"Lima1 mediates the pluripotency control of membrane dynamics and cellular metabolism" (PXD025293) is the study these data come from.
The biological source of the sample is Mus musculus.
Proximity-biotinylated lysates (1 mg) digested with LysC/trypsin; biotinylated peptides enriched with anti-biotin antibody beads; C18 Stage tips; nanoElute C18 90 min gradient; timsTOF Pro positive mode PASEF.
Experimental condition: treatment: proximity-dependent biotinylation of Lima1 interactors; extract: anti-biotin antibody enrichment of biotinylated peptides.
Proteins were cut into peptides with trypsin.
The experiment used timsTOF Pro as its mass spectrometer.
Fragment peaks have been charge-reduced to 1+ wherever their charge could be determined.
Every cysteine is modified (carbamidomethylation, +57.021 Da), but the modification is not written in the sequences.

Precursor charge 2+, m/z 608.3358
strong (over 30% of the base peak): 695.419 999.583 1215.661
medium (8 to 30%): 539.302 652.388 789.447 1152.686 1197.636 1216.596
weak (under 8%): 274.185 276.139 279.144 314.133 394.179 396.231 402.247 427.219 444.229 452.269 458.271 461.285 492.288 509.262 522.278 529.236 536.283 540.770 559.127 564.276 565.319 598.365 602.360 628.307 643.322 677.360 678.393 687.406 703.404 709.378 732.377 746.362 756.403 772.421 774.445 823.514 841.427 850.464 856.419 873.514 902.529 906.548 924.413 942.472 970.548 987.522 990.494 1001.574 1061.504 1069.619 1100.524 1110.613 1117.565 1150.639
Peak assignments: 274.185 [y2 +VR], 402.247 [y3 +Q], 539.302 [y4 +H], 652.388 [y5 +I], 789.447 [y6 +H], 902.529 [y7 +L], 999.583 [y8 +P], 314.133 [b3 +SEP], 427.219 [b4 +L], 564.276 [b5 +H], 677.360 [b6 +I], 942.472 [b8 +HQ], 522.278 [y4-NH3], 772.421 [y6-NH3], 1110.613 [y9-H2O], 536.283 [a5], 1215.661 [p], 461.285 [internal PLHI]
Potential peptides: {"SEPLHIHQVR": 0.99}
PTMs: none
Molecular formula: C53H86N18O15
Mass error: +4.1 ppm
Explained intensity: 59%
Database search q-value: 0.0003
Source protein: Acyl-coenzyme A thioesterase 9, mitochondrial (Acot9, Q9R0X4)
Position in protein: 31-40
Species: Mus musculus